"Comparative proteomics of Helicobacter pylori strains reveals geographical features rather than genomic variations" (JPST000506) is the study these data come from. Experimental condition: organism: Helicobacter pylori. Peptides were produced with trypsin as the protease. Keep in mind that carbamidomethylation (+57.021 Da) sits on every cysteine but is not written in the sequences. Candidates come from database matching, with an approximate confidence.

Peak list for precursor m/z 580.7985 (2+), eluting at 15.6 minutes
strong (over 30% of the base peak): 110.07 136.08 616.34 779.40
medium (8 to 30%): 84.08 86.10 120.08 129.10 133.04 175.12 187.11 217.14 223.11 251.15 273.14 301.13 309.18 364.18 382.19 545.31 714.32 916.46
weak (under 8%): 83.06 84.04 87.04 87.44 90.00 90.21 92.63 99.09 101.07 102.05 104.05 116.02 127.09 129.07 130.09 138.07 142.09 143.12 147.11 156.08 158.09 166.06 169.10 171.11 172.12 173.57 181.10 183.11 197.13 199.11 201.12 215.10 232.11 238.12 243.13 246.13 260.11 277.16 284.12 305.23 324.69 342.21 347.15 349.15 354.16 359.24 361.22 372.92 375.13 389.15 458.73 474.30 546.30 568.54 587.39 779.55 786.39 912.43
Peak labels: 175.12 = y1+ +R, 359.24 = y3+ +LA, 545.31 = y5+ +GE, 616.34 = y6+ +A, 779.40 = y7+ +Y, 916.46 = y8+ +H, 458.73 = y8++, 382.19 = b3+ +MLH, 158.09 = y1-NH3+, 342.21 = y3-NH3+, 364.18 = b3-H2O+, 217.14 = a2+, 101.07 = internal-AG-CO, 129.07 = internal-AG, 243.13 = internal-EL, 251.15 = internal-LH, 273.14 = internal-HY-CO, 301.13 = internal-HY, 84.04 = imm(E-H2O), 86.10 = imm(L/I), 102.05 = imm(E), 104.05 = imm(M), 110.07 = imm(H), 136.08 = imm(Y)
Best hit: MLHYAGELAR
Confidence in the match: 99%
Modified residues: none | Precursor mass error: +1.4 ppm | Backbone bonds with an ion: 6 of 9 | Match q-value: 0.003 | From protein: Urease subunit alpha (ureA, Q9ZMZ4) | Residues: 12-21 | Neutral mass: 1159.582 Da | Residues whose order the peaks leave open: M1-L2, G6-E7, L8-A9